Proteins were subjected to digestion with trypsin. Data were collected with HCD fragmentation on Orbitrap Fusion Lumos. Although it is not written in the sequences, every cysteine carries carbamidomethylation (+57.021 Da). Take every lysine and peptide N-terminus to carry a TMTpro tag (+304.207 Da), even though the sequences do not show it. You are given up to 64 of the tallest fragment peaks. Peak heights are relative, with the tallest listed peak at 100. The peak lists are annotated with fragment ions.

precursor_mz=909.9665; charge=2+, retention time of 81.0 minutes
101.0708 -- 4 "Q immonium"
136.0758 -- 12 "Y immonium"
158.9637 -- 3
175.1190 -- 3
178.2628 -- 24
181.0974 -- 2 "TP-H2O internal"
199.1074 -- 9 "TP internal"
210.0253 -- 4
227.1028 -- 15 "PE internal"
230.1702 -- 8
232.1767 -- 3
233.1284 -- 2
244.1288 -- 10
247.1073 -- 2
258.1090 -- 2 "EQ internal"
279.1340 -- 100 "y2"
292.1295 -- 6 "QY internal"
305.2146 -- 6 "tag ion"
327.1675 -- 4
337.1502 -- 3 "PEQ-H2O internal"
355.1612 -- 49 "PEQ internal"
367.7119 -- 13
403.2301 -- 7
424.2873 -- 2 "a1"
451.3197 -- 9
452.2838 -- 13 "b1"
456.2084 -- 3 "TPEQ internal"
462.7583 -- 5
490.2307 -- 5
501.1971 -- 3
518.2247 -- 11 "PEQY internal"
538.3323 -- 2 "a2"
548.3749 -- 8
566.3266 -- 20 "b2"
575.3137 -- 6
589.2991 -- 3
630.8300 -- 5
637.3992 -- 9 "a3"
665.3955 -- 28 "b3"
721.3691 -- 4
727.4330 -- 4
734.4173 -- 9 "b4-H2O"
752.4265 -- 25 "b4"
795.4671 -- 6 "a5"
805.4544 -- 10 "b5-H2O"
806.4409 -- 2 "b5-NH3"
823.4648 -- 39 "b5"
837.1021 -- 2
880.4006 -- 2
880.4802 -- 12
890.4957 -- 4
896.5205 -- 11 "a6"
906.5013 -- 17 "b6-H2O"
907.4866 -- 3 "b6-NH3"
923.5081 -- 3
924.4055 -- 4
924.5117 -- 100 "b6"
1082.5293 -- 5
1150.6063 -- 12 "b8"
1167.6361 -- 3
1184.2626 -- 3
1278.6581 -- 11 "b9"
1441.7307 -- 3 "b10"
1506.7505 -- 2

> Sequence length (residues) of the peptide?
13 residues.

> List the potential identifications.
FNVSATPEQYVPY [high, 99%]

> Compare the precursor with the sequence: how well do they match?
The calculated value is m/z 909.9653, and the resulting error is +1.3 ppm.